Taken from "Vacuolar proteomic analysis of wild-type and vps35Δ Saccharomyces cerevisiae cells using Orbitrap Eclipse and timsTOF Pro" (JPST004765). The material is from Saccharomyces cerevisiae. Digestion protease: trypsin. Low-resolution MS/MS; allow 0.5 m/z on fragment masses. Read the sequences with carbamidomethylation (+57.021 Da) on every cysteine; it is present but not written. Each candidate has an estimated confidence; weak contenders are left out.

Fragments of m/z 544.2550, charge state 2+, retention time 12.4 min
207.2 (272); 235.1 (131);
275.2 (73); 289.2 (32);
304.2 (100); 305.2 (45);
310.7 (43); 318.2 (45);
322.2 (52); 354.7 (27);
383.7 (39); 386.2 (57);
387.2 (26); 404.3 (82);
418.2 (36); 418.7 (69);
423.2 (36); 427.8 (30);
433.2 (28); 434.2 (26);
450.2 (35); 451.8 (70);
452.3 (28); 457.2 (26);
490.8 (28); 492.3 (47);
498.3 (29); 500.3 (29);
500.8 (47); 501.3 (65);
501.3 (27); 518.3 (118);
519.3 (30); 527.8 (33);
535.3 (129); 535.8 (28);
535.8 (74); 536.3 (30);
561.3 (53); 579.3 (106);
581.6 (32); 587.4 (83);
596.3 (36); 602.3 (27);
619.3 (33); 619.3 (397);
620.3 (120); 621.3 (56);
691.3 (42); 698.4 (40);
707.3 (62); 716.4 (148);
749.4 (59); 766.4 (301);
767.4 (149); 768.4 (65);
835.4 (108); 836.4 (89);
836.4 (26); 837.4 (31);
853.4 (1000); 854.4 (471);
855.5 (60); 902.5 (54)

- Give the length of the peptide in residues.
  Length: 9 residues.

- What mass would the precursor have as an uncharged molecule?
  Using (m/z − 1.00728) × 2, the mass is 1086.495 Da.

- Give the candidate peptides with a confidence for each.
  * FSSKGVCM[Oxidation]R, 0.95

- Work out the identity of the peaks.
  766.4 [y6] | 853.4 [y7] | 235.1 [b2] | 450.2 [b4] | 835.4 [y7-H2O] | 433.2 [b4-NH3] | 207.2 [a2] | 304.2 [b3-H2O or y2-H2O] | 535.3 [p-H2O(2+)] | 767.4 [y6 iso1] | 854.4 [y7 iso1]

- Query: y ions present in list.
  y6 and y7.

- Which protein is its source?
  Alcohol O-acetyltransferase 1 (ATF1, P40353), residues 268 to 276.

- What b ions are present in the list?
  b2 and b4.